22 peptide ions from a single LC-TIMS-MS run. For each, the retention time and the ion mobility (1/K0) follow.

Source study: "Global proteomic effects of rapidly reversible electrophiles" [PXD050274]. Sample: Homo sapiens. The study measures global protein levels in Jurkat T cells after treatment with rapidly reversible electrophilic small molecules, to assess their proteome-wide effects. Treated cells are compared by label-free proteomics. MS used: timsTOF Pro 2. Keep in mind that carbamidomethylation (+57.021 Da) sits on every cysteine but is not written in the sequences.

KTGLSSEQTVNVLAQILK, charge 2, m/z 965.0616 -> 1/K0 1.156, RT 41.8 min
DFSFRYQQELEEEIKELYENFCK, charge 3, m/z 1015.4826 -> 1/K0 1.134, RT 52.7 min
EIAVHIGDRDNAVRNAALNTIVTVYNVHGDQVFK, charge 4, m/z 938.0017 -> 1/K0 1.118, RT 39.5 min
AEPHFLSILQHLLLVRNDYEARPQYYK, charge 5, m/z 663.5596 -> 1/K0 0.905, RT 44.9 min
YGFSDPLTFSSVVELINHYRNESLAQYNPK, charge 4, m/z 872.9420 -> 1/K0 1.050, RT 52.1 min
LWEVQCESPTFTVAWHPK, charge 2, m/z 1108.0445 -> 1/K0 1.249, RT 38.3 min
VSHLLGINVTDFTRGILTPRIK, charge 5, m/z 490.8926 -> 1/K0 0.816, RT 41.4 min
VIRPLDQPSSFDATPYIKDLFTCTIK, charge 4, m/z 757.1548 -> 1/K0 0.990, RT 44.9 min
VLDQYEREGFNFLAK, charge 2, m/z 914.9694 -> 1/K0 1.173, RT 36.5 min
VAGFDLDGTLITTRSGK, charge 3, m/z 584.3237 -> 1/K0 0.848, RT 35.0 min
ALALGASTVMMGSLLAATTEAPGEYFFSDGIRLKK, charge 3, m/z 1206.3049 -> 1/K0 1.261, RT 52.6 min
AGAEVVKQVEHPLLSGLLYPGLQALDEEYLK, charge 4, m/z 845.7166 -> 1/K0 1.109, RT 47.4 min
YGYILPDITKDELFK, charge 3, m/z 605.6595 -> 1/K0 0.882, RT 42.0 min
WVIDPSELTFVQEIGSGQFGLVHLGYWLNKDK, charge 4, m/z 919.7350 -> 1/K0 1.091, RT 55.5 min
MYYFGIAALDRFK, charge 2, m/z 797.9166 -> 1/K0 1.122, RT 42.0 min
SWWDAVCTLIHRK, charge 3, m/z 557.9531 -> 1/K0 0.796, RT 43.5 min
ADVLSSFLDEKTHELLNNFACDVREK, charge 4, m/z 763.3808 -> 1/K0 0.953, RT 47.4 min
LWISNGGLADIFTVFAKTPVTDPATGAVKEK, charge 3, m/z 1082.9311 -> 1/K0 1.225, RT 50.3 min
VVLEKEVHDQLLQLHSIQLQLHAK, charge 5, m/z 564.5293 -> 1/K0 0.852, RT 37.3 min
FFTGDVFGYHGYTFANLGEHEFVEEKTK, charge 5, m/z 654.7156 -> 1/K0 0.906, RT 39.7 min
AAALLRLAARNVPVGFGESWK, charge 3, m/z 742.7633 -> 1/K0 0.967, RT 38.0 min
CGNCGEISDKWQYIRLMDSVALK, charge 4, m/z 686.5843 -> 1/K0 0.939, RT 39.6 min